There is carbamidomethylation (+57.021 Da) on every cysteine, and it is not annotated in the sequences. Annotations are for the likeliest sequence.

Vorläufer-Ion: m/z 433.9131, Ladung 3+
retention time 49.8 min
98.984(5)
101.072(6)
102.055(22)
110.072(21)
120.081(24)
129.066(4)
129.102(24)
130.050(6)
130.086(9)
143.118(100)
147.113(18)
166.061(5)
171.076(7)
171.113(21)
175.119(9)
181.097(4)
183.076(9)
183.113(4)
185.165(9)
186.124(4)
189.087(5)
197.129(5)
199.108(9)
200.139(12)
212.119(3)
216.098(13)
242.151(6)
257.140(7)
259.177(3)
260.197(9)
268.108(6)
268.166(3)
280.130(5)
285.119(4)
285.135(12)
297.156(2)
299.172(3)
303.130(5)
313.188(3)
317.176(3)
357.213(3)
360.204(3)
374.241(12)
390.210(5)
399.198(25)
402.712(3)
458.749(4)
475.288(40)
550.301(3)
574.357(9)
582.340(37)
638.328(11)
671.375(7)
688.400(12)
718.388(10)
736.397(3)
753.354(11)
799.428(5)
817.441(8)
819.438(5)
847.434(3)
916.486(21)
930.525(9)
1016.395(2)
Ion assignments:
147.11,y1 +K
260.20,y2 +L
374.24,y3 +N
475.29,y4 +T
574.36,y5 +V
688.40,y6 +N
817.44,y7 +E
930.53,y8 +L
171.11,b2 +GI
242.15,b3 +A
129.10,y1-H2O
130.09,y1-NH3
357.21,y3-NH3
671.38,y6-NH3
799.43,y7-H2O
143.12,a2
313.19,int. IAQ
101.07,imm. Q
102.06,imm. E
Likeliest peptide: GIAQLENVTNLK
P(correct): 0.99
Theoretical neutral mass: 1298.7194 Da
Explained intensity: 47%
Measured neutral mass: 1298.717 Da
Order not fixed by the main ion series: G1-I2

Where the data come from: The sample originates from Schistosoma mansoni. Conditions of this sample: material: esophageal fragment; time: adult, 45 days after mouse infection. The protease here was trypsin.